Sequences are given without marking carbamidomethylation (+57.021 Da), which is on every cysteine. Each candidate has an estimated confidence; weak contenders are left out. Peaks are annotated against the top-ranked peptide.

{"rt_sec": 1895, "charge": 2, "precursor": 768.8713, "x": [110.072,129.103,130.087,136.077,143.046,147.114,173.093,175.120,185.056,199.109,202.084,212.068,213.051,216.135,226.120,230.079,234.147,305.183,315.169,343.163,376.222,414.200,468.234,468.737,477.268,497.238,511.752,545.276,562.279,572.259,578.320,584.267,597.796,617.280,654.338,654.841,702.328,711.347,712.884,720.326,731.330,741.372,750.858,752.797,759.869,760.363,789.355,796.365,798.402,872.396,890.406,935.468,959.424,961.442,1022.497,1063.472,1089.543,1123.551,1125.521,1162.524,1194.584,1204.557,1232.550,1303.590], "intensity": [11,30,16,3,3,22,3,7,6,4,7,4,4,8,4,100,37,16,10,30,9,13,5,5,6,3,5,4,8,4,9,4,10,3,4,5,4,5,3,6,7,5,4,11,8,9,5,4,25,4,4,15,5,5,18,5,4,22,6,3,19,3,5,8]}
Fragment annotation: H immonium 110.072 | y(1)-18 129.103 | y(1)-17 130.087 | Y immonium 136.077 | y(1) 147.114 | AT internal 173.093 | a(2) 202.084 | b(2)-18 212.068 | b(2)-17 213.051 | y(2)-18 216.135 | b(2) 230.079 | y(2) 234.147 | y(3) 305.183 | a(3) 315.169 | b(3) 343.163 | y(4) 376.222 | b(4) 414.200 | y(9)^2 468.234 | y(9)^2+i 468.737 | y(5) 477.268 | b(5)-18 497.238 | y(10)^2 511.752 | y(11)^2 562.279 | b(11)-18^2 572.259 | y(6) 578.320 | b(6)-18 584.267 | y(12)^2 597.796 | y(13)^2 654.338 | y(13)^2+i 654.841 | y(14)^2 711.347 | y(7) 741.372 | precursor-18^2 759.869 | precursor-17^2 760.363 | b(8) 796.365 | y(8) 798.402 | y(9) 935.468 | b(9) 959.424 | y(10) 1022.497 | y(11) 1123.551 | y(12) 1194.584 | b(12) 1232.550 | b(13) 1303.590
Candidate: DNIATSHGYTTAASK - 0.99
Formula: C64H101N19O25; Calculated mass: 1535.7216 Da; Precursor mass error: +4.2 ppm; Matched intensity: 84%; Bonds covered: 14 of 14; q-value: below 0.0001; Source protein: Glutamyl-tRNA(Gln) amidotransferase subunit A, mitochondrial (HER2, Q5AK64); Species: Candida albicans; Measured neutral mass: 1535.728 Da; Residues whose order the peaks leave open: none

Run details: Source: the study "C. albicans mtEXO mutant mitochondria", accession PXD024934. The biological material was derived from Candida albicans. Peptides were produced with trypsin as the protease. Instrument: LTQ Orbitrap Elite, HCD.